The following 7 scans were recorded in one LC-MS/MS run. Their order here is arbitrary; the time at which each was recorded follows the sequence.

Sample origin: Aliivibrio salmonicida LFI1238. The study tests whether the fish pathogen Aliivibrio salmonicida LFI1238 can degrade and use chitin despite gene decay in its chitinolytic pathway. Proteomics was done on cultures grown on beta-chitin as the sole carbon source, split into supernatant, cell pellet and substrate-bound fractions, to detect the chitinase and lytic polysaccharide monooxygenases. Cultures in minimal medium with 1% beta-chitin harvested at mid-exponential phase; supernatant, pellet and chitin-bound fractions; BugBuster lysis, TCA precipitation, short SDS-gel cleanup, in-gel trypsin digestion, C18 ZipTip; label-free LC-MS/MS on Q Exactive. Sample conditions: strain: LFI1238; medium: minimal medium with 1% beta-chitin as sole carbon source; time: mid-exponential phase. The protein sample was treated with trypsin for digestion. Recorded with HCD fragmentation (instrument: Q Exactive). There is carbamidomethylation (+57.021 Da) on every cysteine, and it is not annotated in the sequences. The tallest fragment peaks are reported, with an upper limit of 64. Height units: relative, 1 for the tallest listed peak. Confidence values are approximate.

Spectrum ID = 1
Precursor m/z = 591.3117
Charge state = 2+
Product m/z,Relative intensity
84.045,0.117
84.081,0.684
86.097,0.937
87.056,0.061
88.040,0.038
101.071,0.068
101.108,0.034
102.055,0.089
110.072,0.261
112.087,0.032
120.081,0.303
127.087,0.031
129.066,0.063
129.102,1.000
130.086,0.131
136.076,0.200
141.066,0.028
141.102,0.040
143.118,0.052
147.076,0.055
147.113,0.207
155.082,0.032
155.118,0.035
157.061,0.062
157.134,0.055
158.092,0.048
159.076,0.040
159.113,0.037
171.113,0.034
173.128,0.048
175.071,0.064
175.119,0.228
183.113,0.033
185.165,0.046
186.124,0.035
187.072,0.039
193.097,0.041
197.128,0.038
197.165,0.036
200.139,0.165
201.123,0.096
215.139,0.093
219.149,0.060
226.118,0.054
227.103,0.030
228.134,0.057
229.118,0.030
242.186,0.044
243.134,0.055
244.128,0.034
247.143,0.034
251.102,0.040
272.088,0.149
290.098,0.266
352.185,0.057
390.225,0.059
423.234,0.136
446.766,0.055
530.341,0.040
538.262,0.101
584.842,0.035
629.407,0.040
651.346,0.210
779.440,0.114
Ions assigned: 84.081 (imm K-17); 86.097 (imm L/I); 88.040 (imm D); 101.108 (imm K); 112.087 (imm R-17); 120.081 (imm F); 147.076 (a2); 157.061 (b2-18); 158.092 (y1-17); 175.071 (b2); 175.119 (y1); 272.088 (b3-18); 290.098 (b3); 390.225 (y6(2+)); 423.234 (y3); 446.766 (y7(2+)); 538.262 (y4); 651.346 (y5); 779.440 (y6)
Candidates:
1) SSDLKIDTFR - 0.99
tR = 21.4 min

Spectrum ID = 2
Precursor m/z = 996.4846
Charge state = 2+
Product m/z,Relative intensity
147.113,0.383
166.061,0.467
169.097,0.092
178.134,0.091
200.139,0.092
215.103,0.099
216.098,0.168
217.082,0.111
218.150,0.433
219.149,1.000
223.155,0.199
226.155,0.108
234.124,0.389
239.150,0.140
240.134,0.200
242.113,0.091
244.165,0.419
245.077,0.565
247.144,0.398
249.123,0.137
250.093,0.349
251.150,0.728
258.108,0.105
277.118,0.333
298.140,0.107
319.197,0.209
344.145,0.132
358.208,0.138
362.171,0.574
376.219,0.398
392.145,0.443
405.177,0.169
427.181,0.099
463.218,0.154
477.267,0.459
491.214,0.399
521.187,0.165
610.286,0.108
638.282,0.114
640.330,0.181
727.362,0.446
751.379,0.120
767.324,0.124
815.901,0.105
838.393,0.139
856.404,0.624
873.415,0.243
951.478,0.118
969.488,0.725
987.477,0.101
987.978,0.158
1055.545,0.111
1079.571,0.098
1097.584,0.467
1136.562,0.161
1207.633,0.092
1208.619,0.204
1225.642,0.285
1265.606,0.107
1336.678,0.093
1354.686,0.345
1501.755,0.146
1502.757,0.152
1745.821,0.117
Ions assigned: 147.113 (y1); 200.139 (y2-18); 215.103 (internal VD); 217.082 (internal ES); 218.150 (y2); 219.149 (a2); 245.077 (internal DE); 247.144 (b2); 249.123 (internal EF-28); 258.108 (internal EQ); 277.118 (internal EF); 319.197 (y3); 344.145 (internal VDE); 358.208 (y4-18); 362.171 (b3); 376.219 (y4); 392.145 (internal DEF); 405.177 (internal FEQ); 463.218 (a4); 477.267 (y5); 491.214 (b4); 521.187 (internal DEFE); 610.286 (a5); 638.282 (b5); 640.330 (y6); 727.362 (y7); 751.379 (y13(2+)); 767.324 (b6); 815.901 (y14(2+)); 838.393 (y8-18); 856.404 (y8); 873.415 (y15(2+)); 951.478 (y9-18); 969.488 (y9); 987.477 (precursor-18(2+)); 987.978 (precursor-17(2+)); 1079.571 (y10-18); 1097.584 (y10); 1136.562 (b9); 1207.633 (y11-18); 1208.619 (y11-17); 1225.642 (y11); 1265.606 (b10); 1336.678 (y12-18); 1354.686 (y12); 1501.755 (y13); 1502.757 (y13 13C); 1745.821 (y15)
Candidates:
1) FVDEFEQKIESYTGTAK - 0.99
tR = 38.1 min

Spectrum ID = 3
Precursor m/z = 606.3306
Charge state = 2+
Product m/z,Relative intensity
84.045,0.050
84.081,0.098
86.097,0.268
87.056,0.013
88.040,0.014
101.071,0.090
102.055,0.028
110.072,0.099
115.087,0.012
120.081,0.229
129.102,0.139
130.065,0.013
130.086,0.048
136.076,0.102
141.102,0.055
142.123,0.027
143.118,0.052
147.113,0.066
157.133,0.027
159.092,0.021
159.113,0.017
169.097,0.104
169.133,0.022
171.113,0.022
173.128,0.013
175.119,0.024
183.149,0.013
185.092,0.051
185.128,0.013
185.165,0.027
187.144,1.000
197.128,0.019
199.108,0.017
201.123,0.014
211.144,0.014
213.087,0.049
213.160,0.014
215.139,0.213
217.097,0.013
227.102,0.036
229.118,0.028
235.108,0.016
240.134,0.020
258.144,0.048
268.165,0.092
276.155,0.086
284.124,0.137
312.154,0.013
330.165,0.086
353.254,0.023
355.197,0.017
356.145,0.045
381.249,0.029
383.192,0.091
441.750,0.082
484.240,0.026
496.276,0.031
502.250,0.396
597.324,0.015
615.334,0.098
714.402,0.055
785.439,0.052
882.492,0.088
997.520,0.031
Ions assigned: 84.045 (imm E-18); 84.081 (imm K-17); 86.097 (imm L/I); 88.040 (imm D); 102.055 (imm E); 129.102 (y1-18); 130.086 (y1-17); 141.102 (internal PA-28); 143.118 (internal AV-28); 147.113 (y1); 169.097 (internal PA); 171.113 (internal AV); 183.149 (internal IP-28); 185.092 (internal DP-28); 185.165 (internal VI-28); 187.144 (a2); 197.128 (b2-18); 199.108 (internal PE-28); 201.123 (internal ID-28); 211.144 (internal IP); 213.087 (internal DP); 213.160 (internal VI); 215.139 (b2); 227.102 (internal PE); 229.118 (internal ID); 258.144 (y2-18); 268.165 (internal PAV); 276.155 (y2); 284.124 (internal DPA); 312.154 (b3-18); 330.165 (b3); 356.145 (internal PEE); 381.249 (internal PAVI); 383.192 (internal DPAV); 441.750 (y8(2+)); 484.240 (y4-18); 502.250 (y4); 597.324 (b6); 615.334 (y5); 714.402 (y6); 785.439 (y7); 882.492 (y8); 997.520 (y9)
Candidates:
1) TIDPAVIPEEK - 0.99
tR = 26.4 min

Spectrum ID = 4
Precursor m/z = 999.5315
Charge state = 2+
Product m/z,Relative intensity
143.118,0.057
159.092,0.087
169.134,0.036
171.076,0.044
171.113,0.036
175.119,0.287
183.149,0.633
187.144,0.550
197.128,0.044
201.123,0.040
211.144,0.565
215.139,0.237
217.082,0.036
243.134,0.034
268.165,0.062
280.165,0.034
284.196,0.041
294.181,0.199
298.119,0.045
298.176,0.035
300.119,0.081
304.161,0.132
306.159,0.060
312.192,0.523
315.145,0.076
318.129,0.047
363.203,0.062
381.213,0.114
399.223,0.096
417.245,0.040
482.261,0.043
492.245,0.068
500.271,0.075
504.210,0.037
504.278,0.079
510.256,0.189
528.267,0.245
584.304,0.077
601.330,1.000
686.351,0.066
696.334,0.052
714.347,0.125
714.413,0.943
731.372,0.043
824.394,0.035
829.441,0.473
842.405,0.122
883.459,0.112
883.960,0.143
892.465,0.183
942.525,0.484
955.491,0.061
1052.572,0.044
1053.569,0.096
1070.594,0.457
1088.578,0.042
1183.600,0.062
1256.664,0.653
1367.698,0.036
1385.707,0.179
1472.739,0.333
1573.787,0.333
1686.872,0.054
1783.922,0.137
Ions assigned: 159.092 (imm W); 175.119 (y1); 183.149 (internal IP-28); 187.144 (a2); 197.128 (b2-18); 201.123 (internal SI); 211.144 (internal IP); 215.139 (b2); 217.082 (internal SE); 243.134 (internal IE); 280.165 (internal LPS-18); 284.196 (a3); 294.181 (b3-18); 298.176 (internal LPS); 300.119 (internal TSE-18); 304.161 (y2); 312.192 (b3); 315.145 (internal WQ); 318.129 (internal TSE); 399.223 (internal PLTS); 417.245 (y3); 504.210 (internal TSEW); 504.278 (y4); 528.267 (internal PLTSE); 584.304 (y5-17); 601.330 (y5); 714.347 (internal PLTSEW); 714.413 (y6); 829.441 (y7); 883.459 (y15-18(2+)); 883.960 (y15-17(2+)); 892.465 (y15(2+)); 942.525 (y8); 1052.572 (y9-18); 1070.594 (y9); 1256.664 (y10); 1367.698 (y11-18); 1385.707 (y11); 1472.739 (y12); 1573.787 (y13); 1686.872 (y14); 1783.922 (y15)
Candidates:
1) TIPLTSEWQLDLPSIER - 0.99
tR = 56.1 min

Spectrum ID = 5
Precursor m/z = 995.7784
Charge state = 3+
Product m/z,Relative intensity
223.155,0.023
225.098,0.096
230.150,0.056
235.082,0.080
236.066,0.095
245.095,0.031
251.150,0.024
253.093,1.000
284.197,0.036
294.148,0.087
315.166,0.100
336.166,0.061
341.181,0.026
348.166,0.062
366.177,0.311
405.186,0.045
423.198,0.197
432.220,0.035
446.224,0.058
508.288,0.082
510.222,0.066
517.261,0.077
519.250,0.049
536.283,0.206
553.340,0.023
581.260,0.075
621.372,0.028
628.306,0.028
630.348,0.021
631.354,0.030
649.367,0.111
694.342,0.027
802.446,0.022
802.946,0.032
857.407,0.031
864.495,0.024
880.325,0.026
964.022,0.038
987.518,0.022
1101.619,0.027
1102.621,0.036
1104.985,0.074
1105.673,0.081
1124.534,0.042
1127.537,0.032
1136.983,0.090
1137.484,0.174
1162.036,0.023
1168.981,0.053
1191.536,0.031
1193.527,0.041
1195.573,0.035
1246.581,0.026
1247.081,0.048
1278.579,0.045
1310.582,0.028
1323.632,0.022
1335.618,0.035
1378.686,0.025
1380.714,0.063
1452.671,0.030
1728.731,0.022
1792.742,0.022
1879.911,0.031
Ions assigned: 223.155 (internal HI-28); 225.098 (a2); 230.150 (y2-64); 235.082 (b2-18); 245.095 (internal PM[Oxidation]); 251.150 (internal HI); 253.093 (b2); 284.197 (internal IGI); 294.148 (y2); 348.166 (b3-18); 366.177 (b3); 405.186 (b4-18); 423.198 (b4); 446.224 (y4-64); 508.288 (a5); 510.222 (y4); 517.261 (y5-64); 536.283 (b5); 581.260 (y5); 621.372 (a6); 630.348 (y6-64); 631.354 (b6-18); 649.367 (b6); 694.342 (y6); 857.407 (y7); 1127.537 (y10-64); 1136.983 (y19-64(2+)); 1137.484 (b19-18(2+)); 1168.981 (y19(2+)); 1191.536 (y10); 1278.579 (y22-64(2+)); 1310.582 (y22(2+)); 1792.742 (y15)
Candidates:
1) DHIGIIPM[Oxidation]YHGYDEHGNYYIASEM[Oxidation]K - 0.99
tR = 29.2 min

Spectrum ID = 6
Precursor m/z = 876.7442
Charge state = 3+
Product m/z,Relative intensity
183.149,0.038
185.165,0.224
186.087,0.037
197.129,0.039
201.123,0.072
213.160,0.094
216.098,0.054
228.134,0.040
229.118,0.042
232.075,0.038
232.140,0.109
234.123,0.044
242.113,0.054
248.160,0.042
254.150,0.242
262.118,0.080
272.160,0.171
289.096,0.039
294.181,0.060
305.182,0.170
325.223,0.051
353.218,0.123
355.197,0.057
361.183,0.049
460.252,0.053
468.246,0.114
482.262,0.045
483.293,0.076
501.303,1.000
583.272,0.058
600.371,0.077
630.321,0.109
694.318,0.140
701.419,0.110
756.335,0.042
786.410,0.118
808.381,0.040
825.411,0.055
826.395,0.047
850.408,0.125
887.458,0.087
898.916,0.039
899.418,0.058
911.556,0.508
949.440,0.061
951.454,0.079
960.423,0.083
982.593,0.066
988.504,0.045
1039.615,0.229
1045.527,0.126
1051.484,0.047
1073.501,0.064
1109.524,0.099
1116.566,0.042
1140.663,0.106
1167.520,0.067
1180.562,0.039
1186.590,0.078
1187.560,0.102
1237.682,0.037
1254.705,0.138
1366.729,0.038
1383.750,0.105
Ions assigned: 232.140 (y2); 242.113 (b3-18); 361.183 (y3); 460.252 (y4); 630.321 (y6-64); 694.318 (y6); 756.335 (b7); 786.410 (y8-64); 826.395 (y16-17(2+)); 850.408 (y8); 887.458 (y9-64); 951.454 (y9); 960.423 (b9); 988.504 (y10-64); 1045.527 (y11-64); 1073.501 (b10); 1109.524 (y11); 1116.566 (y12-64); 1180.562 (y12); 1187.560 (b11)
Candidates:
1) GTTVMHEGFINFNAGTTGVSM[Oxidation]VEGR - 0.99
Another precursor seems to contribute: GLTVENTGAPITVPVGTK (2+), giving 248.160 (y2); 272.160 (b3); 305.182 (y3); 501.303 (y5); 600.371 (y6); 701.419 (y7); 911.556 (y9); 982.593 (y10); 1039.615 (y11); 1140.663 (y12); 1254.705 (y13); 1383.750 (y14)
tR = 35.7 min

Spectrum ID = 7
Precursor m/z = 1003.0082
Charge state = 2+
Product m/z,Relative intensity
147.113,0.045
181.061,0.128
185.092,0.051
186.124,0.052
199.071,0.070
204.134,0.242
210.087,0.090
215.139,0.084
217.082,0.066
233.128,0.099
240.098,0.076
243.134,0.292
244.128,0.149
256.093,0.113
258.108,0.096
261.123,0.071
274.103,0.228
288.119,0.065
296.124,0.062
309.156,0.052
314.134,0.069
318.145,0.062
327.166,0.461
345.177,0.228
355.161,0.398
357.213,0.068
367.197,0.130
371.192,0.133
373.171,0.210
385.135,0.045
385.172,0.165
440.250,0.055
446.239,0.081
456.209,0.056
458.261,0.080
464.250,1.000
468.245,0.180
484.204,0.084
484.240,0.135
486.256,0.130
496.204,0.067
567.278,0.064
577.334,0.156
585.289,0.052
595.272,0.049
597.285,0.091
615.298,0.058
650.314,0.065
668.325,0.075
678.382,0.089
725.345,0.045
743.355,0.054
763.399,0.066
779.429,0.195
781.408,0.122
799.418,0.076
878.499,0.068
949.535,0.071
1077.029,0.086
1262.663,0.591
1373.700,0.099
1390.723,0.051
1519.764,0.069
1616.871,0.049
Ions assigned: 147.113 (y1); 185.092 (internal PS); 186.124 (y2-18); 199.071 (b2-18); 204.134 (y2); 215.139 (internal TL); 217.082 (b2); 233.128 (internal PY-28); 240.098 (internal EQ-18); 243.134 (internal LE); 244.128 (internal SGV); 256.093 (b3-18); 258.108 (internal EQ); 261.123 (internal PY); 274.103 (b3); 288.119 (internal SEA); 296.124 (internal PSE-18); 314.134 (internal PSE); 318.145 (internal PYG); 345.177 (a4); 355.161 (b4-18); 357.213 (internal SGVL); 367.197 (y3); 371.192 (internal LEQ); 373.171 (b4); 385.172 (internal PSEA); 446.239 (y4-18); 458.261 (a5); 464.250 (y4); 468.245 (b5-18); 484.240 (internal PSEAV); 486.256 (b5); 577.334 (y5); 585.289 (internal PSEAVT); 597.285 (b6-18); 615.298 (b6); 678.382 (y6); 725.345 (b7-18); 743.355 (b7); 779.429 (y7); 878.499 (y8); 949.535 (y9); 1262.663 (y12); 1373.700 (y13-17); 1390.723 (y13); 1519.764 (y14)
Candidates:
1) ESGVLEQPSEAVTTLPYGK - 0.99
tR = 37.9 min